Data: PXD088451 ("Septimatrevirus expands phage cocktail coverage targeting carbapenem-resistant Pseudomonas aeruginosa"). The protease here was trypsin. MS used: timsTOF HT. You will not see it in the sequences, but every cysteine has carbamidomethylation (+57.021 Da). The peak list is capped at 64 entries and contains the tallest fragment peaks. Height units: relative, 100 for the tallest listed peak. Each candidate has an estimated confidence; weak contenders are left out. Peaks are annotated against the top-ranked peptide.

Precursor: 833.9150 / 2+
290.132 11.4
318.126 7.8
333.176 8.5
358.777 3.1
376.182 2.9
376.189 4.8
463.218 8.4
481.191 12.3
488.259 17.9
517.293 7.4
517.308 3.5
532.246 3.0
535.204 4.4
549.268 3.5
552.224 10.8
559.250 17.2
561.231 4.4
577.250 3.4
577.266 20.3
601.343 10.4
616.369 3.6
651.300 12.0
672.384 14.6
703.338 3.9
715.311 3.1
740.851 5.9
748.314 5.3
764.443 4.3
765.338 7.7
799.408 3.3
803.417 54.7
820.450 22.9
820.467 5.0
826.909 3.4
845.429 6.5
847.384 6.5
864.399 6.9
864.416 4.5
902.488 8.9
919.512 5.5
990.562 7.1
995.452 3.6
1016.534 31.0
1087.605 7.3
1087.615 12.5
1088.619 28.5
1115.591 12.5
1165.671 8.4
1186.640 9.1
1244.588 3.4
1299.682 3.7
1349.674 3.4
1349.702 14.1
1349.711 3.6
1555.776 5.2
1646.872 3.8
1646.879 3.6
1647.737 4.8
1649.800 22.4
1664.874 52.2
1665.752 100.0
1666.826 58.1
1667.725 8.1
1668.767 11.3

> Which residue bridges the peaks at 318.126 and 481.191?
For a gap of 163.065, the match is tyrosine (Y), with residue mass 163.063.

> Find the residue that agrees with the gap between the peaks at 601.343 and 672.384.
A gap of 71.041 fits alanine (A), residue mass 71.037.

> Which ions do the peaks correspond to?
- 1666.83: parent
- 803.42: y7
- 1016.53: y9
- 488.26: y4
- 672.38: y6
- 1349.70: y12
- 1115.59: y10
- 481.19: b3
- 651.30: b5
- 290.13: a2
- 552.22: b4
- 601.34: y5
- 1186.64: y11
- 902.49: y8
- 318.13: b2
- 765.34: b6
- 847.38: b7-NH3
- 748.31: b6-NH3
- 864.42: b7
- 995.45: b8

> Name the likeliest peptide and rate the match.
WMYAVNVMALQQGR
Estimated confidence: very high, 99%

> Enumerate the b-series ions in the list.
b2, b3, b4, b5, b6, b7 and b8.

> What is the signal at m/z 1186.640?
m/z 1186.640: y11, the last 11 residues (AVNVMALQQGR), charge 1+.